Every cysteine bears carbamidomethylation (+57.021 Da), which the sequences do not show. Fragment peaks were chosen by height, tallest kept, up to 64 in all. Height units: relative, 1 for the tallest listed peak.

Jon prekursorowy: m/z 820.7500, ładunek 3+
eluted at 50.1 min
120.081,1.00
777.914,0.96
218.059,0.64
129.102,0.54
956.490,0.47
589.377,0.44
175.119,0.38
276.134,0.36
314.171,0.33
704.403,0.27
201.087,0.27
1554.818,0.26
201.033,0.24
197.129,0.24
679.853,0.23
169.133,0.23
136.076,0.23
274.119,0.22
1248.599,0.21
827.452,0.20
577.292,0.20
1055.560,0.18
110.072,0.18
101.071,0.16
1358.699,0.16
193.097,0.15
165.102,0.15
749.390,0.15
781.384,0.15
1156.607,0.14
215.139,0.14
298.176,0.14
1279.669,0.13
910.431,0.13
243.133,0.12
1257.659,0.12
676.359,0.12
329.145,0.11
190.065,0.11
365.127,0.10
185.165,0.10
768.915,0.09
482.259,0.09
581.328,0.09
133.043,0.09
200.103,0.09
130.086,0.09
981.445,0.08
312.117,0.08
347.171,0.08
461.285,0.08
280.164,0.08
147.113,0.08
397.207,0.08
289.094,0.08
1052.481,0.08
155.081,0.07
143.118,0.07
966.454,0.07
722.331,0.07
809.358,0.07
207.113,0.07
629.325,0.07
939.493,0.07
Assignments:
* 175.119 = y1
* 461.285 = y4
* 589.377 = y5
* 704.403 = y6
* 956.490 = y8
* 1055.560 = y9
* 1156.607 = y10
* 1257.659 = y11
* 629.325 = y11++
* 1358.699 = y12
* 679.853 = y12++
* 1554.818 = y14
* 777.914 = y14++
* 827.452 = y15++
* 218.059 = b2
* 365.127 = b3
* 768.915 = y14-H2O++
* 190.065 = a2
* 169.133 = int(VP-CO)
* 197.129 = int(VP)
* 200.103 = int(QA)
* 201.087 = int(AE)
* 215.139 = int(EI-CO)
* 243.133 = int(EI)
* 276.134 = int(FQ)
* 280.164 = int(PVT-H2O)
* 298.176 = int(PVT)
* 314.171 = int(AEI)
* 329.145 = int(QAE)
* 347.171 = int(FQA)
* 101.071 = imm Q
* 110.072 = imm H
* 120.081 = imm F
* 133.043 = imm C(cam)
Candidate: GCFQAEIVPVTTTVHDDKGTKR via the M+1 peak [highly likely]
Calculated mass: 2458.2275 Da
Matched intensity: 68%
Bonds covered: 13 of 21
From protein: 3-ketoacyl-CoA thiolase, peroxisomal (ACAA1, P09110)

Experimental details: The analysed material came from Homo sapiens. Sample conditions: material: primary fibroblasts; treatment: untreated control; extract: cytoplasmic fraction; method: LC-MS/MS data-dependent, Q Exactive, label-free. Peptides were generated by digestion with trypsin. Fragmentation by HCD.